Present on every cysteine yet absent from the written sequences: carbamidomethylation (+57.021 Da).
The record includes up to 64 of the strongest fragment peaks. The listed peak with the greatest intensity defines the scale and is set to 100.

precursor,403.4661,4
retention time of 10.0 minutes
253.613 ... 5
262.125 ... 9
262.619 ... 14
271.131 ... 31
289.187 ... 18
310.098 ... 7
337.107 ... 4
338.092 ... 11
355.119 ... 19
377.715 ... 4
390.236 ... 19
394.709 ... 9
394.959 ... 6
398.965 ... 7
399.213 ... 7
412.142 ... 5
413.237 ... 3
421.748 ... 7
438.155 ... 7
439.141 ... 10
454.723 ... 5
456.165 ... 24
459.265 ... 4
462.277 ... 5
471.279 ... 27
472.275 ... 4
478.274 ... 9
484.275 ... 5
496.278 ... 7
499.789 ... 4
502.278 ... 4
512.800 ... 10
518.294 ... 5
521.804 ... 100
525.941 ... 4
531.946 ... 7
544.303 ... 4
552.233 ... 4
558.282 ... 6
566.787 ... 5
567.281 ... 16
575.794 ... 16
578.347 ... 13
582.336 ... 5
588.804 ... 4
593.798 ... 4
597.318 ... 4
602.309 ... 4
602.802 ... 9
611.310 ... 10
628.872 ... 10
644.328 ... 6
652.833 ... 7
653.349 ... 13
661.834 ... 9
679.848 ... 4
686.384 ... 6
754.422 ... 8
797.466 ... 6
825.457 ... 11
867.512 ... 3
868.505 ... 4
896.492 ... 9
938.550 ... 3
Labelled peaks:
y3: 289.187
b3-H2O: 337.107
b3: 355.119
y4: 390.236
parent-H2O++++: 398.965
parent-NH3++++: 399.213
y9-NH3++: 413.237
y9++: 421.748
b4-H2O: 438.155
b8-NH3++: 454.723
b4: 456.165
y10-H2O++: 462.277
y10++: 471.279
y15+++: 484.275
y11-H2O++: 512.800
y6: 518.294
y11++: 521.804
b11-H2O++: 566.787
b11-NH3++: 567.281
b11++: 575.794
y12++: 578.347
b12-H2O++: 602.309
b12-NH3++: 602.802
b12++: 611.310
y13++: 628.872
b13-H2O++: 652.833
b13++: 661.834
y8: 686.384
y9-NH3: 825.457
Leading candidate: CGHTITVRPAGATAAK (99%)
PTMs: only the fixed ones
Molecular formula: C67H115N23O21S
Calculated monoisotopic mass: 1609.8359 Da
Bonds covered: 11 of 15
Protein's organism: Myxococcus xanthus
Measured neutral mass: 1609.835 Da
Residues whose order the peaks leave open: G2-H3, P9-A10, A14-K16

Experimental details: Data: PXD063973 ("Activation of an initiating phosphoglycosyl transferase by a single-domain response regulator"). Organism of origin: Myxococcus xanthus DK 1622. Proteolysis: trypsin. Precursors were fragmented using HCD; instrument: Orbitrap Exploris 480.